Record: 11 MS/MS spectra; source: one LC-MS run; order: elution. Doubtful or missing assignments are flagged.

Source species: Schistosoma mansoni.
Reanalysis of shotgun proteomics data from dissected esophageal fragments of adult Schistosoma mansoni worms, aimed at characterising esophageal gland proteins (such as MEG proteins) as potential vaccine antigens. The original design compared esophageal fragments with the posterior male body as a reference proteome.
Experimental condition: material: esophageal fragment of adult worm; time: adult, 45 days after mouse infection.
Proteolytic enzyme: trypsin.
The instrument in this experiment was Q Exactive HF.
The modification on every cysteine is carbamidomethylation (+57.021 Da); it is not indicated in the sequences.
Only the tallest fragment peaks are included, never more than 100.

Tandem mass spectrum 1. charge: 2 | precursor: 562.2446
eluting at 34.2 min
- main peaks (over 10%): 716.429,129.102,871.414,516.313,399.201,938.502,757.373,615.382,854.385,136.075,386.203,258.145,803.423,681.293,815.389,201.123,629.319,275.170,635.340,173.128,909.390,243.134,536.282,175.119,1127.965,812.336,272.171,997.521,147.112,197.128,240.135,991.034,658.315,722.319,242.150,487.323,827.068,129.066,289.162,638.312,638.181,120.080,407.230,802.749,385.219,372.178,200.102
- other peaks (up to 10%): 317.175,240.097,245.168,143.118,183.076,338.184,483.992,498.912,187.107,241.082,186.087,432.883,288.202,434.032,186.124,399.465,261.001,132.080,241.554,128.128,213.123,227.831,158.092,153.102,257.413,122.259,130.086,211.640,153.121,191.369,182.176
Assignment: DVPMNYDNR
How sure: fairly confident
Explained intensity: 9%; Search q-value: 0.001; Order taken from the database: D1-V2, N5-D7
Peak annotations:
- immonium Y, 136.075
- y1-NH3, 158.092
- y1, 175.119
- a2, 187.107
- y2, 289.162
- y5, 681.293
- y6, 812.336
- y7, 909.390
Likely interfering peptide: KELEEQNVTVLQQK, 3+, precursor 562.64. Ions: y1 147.112, b2 258.145, y2 275.170, y4 516.313, y5 615.382, y6 716.429, b6 757.373, b7 871.414

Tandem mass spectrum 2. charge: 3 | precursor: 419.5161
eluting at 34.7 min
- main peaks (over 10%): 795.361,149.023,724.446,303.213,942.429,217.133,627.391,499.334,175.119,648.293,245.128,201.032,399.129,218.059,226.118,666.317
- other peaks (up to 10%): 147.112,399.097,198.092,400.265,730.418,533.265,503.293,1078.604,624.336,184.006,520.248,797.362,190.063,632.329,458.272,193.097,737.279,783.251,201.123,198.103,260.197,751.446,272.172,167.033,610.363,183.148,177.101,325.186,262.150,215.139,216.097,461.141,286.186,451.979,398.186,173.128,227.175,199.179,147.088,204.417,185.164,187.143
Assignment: GCPFFDDDKR
How sure: confident
Explained intensity: 37%; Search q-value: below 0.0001; Order taken from the database: G1-C2
Peak annotations:
- y1, 175.119
- a2, 190.063
- b2, 218.059
- y2-NH3, 286.186
- y2, 303.213
- y6^2+, 398.186
- y8^2+, 520.248
- y4, 533.265
- y5, 648.293
- internal-PFFDDD, 737.279
- y6, 795.361
- y7, 942.429

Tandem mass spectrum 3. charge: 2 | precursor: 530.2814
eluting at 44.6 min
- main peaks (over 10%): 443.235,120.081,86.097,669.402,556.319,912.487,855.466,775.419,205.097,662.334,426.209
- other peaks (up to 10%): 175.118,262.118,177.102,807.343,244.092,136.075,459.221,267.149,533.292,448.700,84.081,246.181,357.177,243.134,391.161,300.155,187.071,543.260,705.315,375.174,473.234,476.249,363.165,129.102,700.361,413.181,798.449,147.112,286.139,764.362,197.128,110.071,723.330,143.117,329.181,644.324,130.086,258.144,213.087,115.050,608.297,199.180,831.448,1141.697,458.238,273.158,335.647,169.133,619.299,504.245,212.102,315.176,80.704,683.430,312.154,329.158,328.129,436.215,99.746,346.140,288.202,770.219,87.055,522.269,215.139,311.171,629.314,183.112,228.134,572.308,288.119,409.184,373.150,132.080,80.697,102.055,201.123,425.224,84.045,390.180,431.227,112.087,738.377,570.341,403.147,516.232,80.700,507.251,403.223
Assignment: FGGELIPNGR
How sure: confident
Explained intensity: 68%; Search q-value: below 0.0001; Order taken from the database: P7-G9
Peak annotations:
- immonium E-H2O, 84.045
- immonium L/I, 86.097
- immonium N, 87.055
- immonium E, 102.055
- immonium R-NH3, 112.087
- internal-GG, 115.050
- immonium F, 120.081
- y1, 175.118
- a2, 177.102
- internal-GE, 187.071
- b2, 205.097
- internal-PN, 212.102
- internal-EL-CO, 215.139
- internal-EL, 243.134
- internal-GGE, 244.092
- b3, 262.118
- internal-GEL, 300.155
- y3-NH3, 329.158
- internal-GGEL, 357.177
- a4, 363.165
- b4-H2O, 373.150
- b4, 391.161
- y4-H2O, 425.224
- y4-NH3, 426.209
- y4, 443.235
- a5, 476.249
- b5, 504.245
- y5, 556.319
- y6, 669.402
- y7, 798.449
- y8, 855.466
- y9, 912.487

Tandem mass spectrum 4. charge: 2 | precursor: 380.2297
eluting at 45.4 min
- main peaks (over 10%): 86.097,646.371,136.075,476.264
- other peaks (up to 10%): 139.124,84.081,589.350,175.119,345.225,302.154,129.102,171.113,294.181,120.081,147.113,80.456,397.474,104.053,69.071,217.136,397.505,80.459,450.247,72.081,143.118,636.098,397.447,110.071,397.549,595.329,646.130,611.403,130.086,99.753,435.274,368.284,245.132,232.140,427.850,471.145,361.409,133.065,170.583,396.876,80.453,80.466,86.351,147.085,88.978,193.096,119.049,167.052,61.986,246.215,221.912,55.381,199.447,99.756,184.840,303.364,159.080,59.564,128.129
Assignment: IGIMLGR
How sure: confident
Explained intensity: 58%; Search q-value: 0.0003; Order taken from the database: none
Peak annotations:
- immonium L/I, 86.097
- immonium M, 104.053
- a2, 143.118
- b2, 171.113
- y1, 175.119
- internal-IM-CO, 217.136
- y2, 232.140
- internal-IM, 245.132
- internal-GIM, 302.154
- y3, 345.225
- y4, 476.264
- y5, 589.350
- y6, 646.371

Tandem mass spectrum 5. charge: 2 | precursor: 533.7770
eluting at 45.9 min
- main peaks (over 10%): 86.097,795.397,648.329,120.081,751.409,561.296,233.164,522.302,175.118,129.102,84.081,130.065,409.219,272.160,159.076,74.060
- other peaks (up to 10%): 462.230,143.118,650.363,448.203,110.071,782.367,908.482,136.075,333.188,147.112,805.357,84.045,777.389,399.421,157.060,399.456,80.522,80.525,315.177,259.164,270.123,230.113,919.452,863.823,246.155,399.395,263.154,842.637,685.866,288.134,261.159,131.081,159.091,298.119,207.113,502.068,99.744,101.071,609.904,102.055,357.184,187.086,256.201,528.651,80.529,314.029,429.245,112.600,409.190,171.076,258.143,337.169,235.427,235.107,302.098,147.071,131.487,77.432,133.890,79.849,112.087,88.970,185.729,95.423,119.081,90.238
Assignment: TGLFSVEGTR
How sure: confident
Explained intensity: 63%; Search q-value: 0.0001; Order taken from the database: T1-G2, G8-T9
Peak annotations:
- a1, 74.060
- immonium E-H2O, 84.045
- immonium L/I, 86.097
- immonium E, 102.055
- immonium R-NH3, 112.087
- immonium F, 120.081
- a2, 131.081
- b2, 159.076
- y1, 175.118
- internal-FS-CO, 207.113
- internal-LF-CO, 233.164
- internal-FS, 235.107
- internal-LF, 261.159
- b3, 272.160
- y3-H2O, 315.177
- y3, 333.188
- y4, 462.230
- y5, 561.296
- y6, 648.329
- y7-H2O, 777.389
- y7, 795.397
- y8, 908.482
Likely interfering peptide: EWTQLYAR, 2+, precursor 533.77. Ions: y2 246.155, y3 409.219, y4 522.302, y5 650.363, y6 751.409

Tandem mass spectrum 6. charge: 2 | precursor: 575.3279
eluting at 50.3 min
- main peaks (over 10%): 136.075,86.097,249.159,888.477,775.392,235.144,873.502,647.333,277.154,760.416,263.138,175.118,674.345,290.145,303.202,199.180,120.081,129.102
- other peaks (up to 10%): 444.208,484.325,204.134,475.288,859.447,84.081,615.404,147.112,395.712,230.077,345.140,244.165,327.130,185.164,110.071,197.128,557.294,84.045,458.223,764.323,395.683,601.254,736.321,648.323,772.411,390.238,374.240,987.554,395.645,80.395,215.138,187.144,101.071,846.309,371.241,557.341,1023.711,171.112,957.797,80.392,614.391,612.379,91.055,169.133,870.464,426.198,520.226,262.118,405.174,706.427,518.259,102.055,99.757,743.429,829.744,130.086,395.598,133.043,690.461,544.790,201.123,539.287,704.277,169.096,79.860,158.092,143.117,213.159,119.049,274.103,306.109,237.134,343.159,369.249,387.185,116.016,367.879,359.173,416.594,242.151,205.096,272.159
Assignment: YIIIGDTAVGK
How sure: confident
Explained intensity: 49%; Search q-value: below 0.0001; Order taken from the database: Y1-I2, G5-D6
Peak annotations:
- immonium K-NH3, 84.081
- immonium L/I, 86.097
- y1-H2O, 129.102
- y1-NH3, 130.086
- immonium Y, 136.075
- internal-IG-CO, 143.117
- y1, 147.112
- internal-IG, 171.112
- y2, 204.134
- a2, 249.159
- internal-TAV, 272.159
- internal-GDT, 274.103
- b2, 277.154
- y3, 303.202
- internal-GDTA, 345.140
- y4, 374.240
- internal-IGDT, 387.185
- b3, 390.238
- y5, 475.288
- y7, 647.333
- y8, 760.416
- y9, 873.502
Likely interfering peptide: YVITVGIDDR, 2+, precursor 575.81. Ions: y1 175.118, b2 263.138, y2 290.145, y3 405.174, y4 518.259, y6 674.345, y7 775.392, y8 888.477

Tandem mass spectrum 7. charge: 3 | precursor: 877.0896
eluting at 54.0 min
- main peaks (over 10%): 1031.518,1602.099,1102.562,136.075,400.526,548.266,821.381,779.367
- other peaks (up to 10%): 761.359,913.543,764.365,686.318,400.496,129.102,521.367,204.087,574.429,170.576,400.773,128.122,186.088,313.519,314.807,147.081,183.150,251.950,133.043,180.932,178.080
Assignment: NSPHITEPSNYSSIAPLCLSDAQK
How sure: tentative
Peak annotations:
- y1-H2O, 129.102
- immonium C(cam), 133.043
- immonium Y, 136.075
- y5, 548.266
- internal-PLCLSD, 686.318
- b7-H2O, 761.359
- b7, 779.367
- y7, 821.381
- y9, 1031.518
- y10, 1102.562

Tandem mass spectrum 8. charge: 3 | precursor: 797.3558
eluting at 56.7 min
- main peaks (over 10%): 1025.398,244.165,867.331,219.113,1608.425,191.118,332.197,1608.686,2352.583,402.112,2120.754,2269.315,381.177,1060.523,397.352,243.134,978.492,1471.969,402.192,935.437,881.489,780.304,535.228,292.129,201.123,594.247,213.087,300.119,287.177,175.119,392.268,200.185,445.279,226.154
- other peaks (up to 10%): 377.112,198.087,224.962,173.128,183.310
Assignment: AFIISGSPDSVYQSASCTCDPK
How sure: fairly confident
Explained intensity: 52%; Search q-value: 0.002; Order taken from the database: A1-F2, S5-Q13, S14-A15, C17-D20, P21-K22
Peak annotations:
- internal-IS-CO, 173.128
- a2, 191.118
- internal-IS, 201.123
- internal-PD, 213.087
- b2, 219.113
- y2-H2O, 226.154
- y2, 244.165
- internal-YQ, 292.129
- internal-SPD, 300.119
- b3, 332.197
- internal-TCD, 377.112
- b4, 445.279
- y6, 780.304
- y7, 867.331
- y9, 1025.398

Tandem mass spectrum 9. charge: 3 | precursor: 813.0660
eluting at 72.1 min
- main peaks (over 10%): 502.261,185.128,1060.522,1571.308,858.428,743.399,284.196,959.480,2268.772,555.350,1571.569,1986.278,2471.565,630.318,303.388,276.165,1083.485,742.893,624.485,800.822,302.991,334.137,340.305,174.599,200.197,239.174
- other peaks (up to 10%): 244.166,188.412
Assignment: LAVLDAWETSYQTTDLQPETR
How sure: fairly confident
Explained intensity: 55%; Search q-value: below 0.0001; Order taken from the database: L1-A2, L4-Q12, P18-E19, T20-R21
Peak annotations:
- b2, 185.128
- y2, 276.165
- b3, 284.196
- y4, 502.261
- y5, 630.318
- y6, 743.399
- y7, 858.428
- y8, 959.480
- y9, 1060.522

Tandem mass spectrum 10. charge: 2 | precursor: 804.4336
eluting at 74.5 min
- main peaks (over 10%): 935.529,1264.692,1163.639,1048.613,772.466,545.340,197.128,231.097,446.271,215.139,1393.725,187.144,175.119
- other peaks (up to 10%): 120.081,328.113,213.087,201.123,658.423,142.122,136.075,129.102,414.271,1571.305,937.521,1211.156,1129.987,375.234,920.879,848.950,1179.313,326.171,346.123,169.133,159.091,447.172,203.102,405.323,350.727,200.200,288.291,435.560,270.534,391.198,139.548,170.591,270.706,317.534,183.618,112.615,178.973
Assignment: ITETDIYNLVATVR
How sure: confident
Explained intensity: 81%; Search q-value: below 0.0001; Order taken from the database: I1-T2, T12-V13
Peak annotations:
- immonium Y, 136.075
- y1, 175.119
- a2, 187.144
- b2-H2O, 197.128
- internal-TV, 201.123
- internal-TE-CO, 203.102
- internal-TE-H2O, 213.087
- b2, 215.139
- internal-TE, 231.097
- b3-H2O, 326.171
- internal-ETD-H2O, 328.113
- internal-ETD, 346.123
- y3, 375.234
- internal-IYN, 391.198
- y4, 446.271
- internal-TETD, 447.172
- y5, 545.340
- y6, 658.423
- y7, 772.466
- y8, 935.529
- y9, 1048.613
- y10, 1163.639
- y11, 1264.692
- y12, 1393.725

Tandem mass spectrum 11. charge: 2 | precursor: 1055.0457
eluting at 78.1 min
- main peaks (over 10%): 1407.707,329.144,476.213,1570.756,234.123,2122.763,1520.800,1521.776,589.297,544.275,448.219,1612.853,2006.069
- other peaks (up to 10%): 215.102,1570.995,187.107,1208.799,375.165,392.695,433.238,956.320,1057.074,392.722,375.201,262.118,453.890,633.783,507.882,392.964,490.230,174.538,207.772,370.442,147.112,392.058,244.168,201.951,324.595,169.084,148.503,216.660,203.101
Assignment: DVNFIIPNYALDTSLATNK
How sure: fairly confident
Explained intensity: 58%; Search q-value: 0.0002; Order taken from the database: D1-V2, P7-L15, A16-N18
Peak annotations:
- y1, 147.112
- a2, 187.107
- b2, 215.102
- internal-NF-CO, 234.123
- internal-NF, 262.118
- b3, 329.144
- internal-PNY, 375.165
- internal-NFI, 375.201
- y4, 433.238
- a4, 448.219
- b4, 476.213
- b5, 589.297
- y13, 1407.707
- y14, 1520.800